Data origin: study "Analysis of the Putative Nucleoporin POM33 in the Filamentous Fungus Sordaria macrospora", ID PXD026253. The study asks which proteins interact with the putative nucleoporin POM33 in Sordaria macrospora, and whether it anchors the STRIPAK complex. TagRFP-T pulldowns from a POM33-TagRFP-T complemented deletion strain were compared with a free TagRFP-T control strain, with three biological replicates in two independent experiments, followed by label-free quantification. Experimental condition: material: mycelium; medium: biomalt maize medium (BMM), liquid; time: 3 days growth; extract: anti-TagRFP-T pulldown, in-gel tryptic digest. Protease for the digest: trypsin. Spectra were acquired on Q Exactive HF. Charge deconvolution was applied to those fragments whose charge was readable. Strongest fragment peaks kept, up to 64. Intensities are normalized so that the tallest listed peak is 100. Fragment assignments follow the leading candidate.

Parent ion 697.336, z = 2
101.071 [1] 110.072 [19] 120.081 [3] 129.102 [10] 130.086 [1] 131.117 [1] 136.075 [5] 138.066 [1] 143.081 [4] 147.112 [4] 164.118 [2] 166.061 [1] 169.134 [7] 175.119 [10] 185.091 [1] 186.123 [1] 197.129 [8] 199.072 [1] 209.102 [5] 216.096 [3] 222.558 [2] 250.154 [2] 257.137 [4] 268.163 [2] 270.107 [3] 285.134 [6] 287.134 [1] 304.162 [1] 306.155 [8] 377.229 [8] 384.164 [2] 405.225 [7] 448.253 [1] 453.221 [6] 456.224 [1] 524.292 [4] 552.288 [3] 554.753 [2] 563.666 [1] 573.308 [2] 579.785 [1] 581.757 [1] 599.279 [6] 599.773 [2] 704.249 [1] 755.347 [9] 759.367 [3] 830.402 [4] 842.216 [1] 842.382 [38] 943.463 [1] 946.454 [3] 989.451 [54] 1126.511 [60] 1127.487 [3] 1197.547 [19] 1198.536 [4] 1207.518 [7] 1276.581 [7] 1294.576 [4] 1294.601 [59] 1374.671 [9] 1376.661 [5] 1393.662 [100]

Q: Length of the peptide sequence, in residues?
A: A total of 12 residues.

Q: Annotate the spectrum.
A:
| m/z | ion |
|---|---|
| 110.072 | H immonium |
| 120.081 | F immonium |
| 136.075 | Y immonium |
| 169.134 | a2 |
| 175.119 | y1 |
| 197.129 | b2 |
| 209.102 | int(AH) |
| 250.154 | b3-H2O |
| 268.163 | b3 |
| 285.134 | int(HF) |
| 306.155 | int(PAH) |
| 377.229 | a4 |
| 405.225 | b4 |
| 453.221 | int(PAHF) |
| 552.288 | b5 |
| 554.753 | y9-H2O^2 |
| 599.279 | y10^2 |
| 755.347 | y6 |
| 842.382 | y7 |
| 989.451 | y8 |
| 1126.511 | y9 |
| 1197.547 | y10 |
| 1276.581 | y11-H2O |
| 1294.601 | y11 |
| 1393.662 | precursor |

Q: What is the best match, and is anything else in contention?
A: VPAHFSGC[Carbamidomethyl]YSLR
Probability correct: 0.99

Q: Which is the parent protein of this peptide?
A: amidase (SMACR_01628, A0A8S8ZWM5), residues 218 to 229.

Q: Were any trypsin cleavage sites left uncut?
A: No.

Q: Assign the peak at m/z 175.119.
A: The ion observed at m/z 175.119 is y1. It represents the last residue (R), charge 1+.